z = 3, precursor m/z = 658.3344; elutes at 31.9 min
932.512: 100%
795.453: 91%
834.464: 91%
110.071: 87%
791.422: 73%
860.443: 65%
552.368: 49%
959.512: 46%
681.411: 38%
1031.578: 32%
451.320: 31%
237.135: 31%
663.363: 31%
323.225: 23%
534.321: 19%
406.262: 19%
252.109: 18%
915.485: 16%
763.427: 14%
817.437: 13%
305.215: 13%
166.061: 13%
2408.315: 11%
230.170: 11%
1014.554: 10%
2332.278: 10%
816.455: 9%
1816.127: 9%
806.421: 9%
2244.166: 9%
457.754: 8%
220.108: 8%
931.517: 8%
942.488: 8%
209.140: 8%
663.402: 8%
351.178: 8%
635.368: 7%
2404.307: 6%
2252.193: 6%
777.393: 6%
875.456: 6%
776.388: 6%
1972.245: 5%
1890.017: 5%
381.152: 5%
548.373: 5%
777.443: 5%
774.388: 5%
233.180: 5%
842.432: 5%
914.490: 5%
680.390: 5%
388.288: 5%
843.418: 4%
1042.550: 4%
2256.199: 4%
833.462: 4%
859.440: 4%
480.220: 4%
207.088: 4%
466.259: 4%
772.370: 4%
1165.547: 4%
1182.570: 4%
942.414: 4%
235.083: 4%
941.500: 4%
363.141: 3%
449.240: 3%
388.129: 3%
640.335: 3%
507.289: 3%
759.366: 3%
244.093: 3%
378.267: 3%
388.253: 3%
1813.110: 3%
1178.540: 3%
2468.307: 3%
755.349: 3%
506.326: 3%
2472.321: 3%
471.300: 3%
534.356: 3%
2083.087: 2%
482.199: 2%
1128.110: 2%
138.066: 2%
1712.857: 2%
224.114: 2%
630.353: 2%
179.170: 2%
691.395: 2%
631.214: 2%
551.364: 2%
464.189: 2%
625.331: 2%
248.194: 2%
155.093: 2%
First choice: [+304.2071]-TQEQC[+47.9847]VHNETK[+304.2071]
Chance of being right: 0.90
Mods: a TMTpro tag on the N-terminus, trioxidation on C5 and a TMTpro tag on K11
Elemental formula: C68[13C]14H135N19[15N]4O30S
Theoretical neutral mass: 1971.9817 Da
Share of listed intensity explained: 60%
Cleavages seen: 10 of 10
Protein: Dynamin-like GTPase OPA1, mitochondrial (Opa1, Q2TA68)
Protein positions: 782-792
Measured neutral mass: 1971.981 Da
Stretches of unproven order: none
Marked peaks: 110.071 -> immonium H, 209.140 -> int(VH-CO), 224.114 -> int(HN-CO), 237.135 -> int(VH), 244.093 -> int(NE), 252.109 -> int(HN), 305.215 -> tag ion, 351.178 -> int(VHN), 363.141 -> int(HNE-H2O), 378.267 -> a1, 381.152 -> int(HNE), 388.129 -> int(C[+47.9847]VH), 406.262 -> b1, 451.320 -> y1, 457.754 -> y5-H2O^2, 480.220 -> int(VHNE), 482.199 -> int(HNET), 506.326 -> a2, 507.289 -> y6-H2O^2, 534.321 -> b2, 534.356 -> y2-H2O, 552.368 -> y2, 635.368 -> a3, 663.363 -> b3, 663.402 -> y3-H2O, 681.411 -> y3, 763.427 -> a4, 774.388 -> b4-NH3, 777.443 -> y4-H2O, 791.422 -> b4, 795.453 -> y4, 915.485 -> y5-NH3, 932.512 -> y5, 942.414 -> b5, 1014.554 -> y6-NH3, 1031.578 -> y6, 1165.547 -> y7-NH3, 1178.540 -> b7, 1182.570 -> y7

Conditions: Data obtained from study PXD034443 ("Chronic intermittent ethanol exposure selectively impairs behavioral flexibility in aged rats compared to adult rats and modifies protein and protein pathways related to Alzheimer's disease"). Sampled organism(s): Rattus norvegicus. Conditions of this sample: material: hippocampus; time: young adult (8 weeks old at start); tmt mix: ethanol gavage and water gavage rats; fraction: 12. Enzymatic digestion was performed using trypsin. Data acquired on Q Exactive HF.